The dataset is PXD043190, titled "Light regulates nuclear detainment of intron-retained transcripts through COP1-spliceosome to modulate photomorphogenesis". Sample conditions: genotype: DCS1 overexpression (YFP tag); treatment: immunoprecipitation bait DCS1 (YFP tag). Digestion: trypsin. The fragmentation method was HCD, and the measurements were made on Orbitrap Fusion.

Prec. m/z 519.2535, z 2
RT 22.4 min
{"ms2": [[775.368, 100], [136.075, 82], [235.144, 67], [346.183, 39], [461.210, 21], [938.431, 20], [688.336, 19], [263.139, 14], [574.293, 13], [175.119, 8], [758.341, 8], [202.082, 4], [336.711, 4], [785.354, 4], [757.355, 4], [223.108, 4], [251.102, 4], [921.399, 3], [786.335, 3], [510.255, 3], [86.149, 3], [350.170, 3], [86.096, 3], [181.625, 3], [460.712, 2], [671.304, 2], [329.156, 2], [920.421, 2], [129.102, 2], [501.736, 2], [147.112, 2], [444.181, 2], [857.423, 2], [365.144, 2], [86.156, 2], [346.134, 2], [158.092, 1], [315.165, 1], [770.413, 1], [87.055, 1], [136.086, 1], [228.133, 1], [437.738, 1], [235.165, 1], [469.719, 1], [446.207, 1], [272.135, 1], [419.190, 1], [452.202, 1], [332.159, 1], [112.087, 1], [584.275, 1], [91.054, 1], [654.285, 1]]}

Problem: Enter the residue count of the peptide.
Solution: It contains 9 residues.

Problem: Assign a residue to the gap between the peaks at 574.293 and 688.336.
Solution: The observed gap, 114.043, agrees with the residue mass of asparagine (N), 114.043.

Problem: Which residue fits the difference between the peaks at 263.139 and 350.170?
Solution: The observed gap, 87.031, agrees with the residue mass of serine (S), 87.032.

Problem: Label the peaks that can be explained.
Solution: 86.096 -> imm(L/I), 87.055 -> imm(N), 112.087 -> imm(R-17), 136.075 -> imm(Y), 158.092 -> y1-17, 175.119 -> y1, 202.082 -> int(SN), 223.108 -> int(YS-28), 228.133 -> int(NL), 235.144 -> a2, 251.102 -> int(YS), 263.139 -> b2, 272.135 -> y2-17, 315.165 -> int(SNL), 329.156 -> y3-17, 332.159 -> b3-18, 346.183 -> y3, 350.170 -> b3, 365.144 -> int(YSN), 444.181 -> y4-17, 446.207 -> b4-18, 460.712 -> y8-18(2+), 461.210 -> y4, 469.719 -> y8(2+), 574.293 -> y5, 671.304 -> y6-17, 688.336 -> y6, 757.355 -> y7-18, 758.341 -> y7-17, 775.368 -> y7, 920.421 -> y8-18, 921.399 -> y8-17, 938.431 -> y8

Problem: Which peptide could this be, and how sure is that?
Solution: VYSNLDGNR
Reliability: 99%

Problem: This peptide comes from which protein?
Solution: Cycloartenol synthase (CAS1, P38605), residues 666 to 674; number of other genes with the same peptide: 3.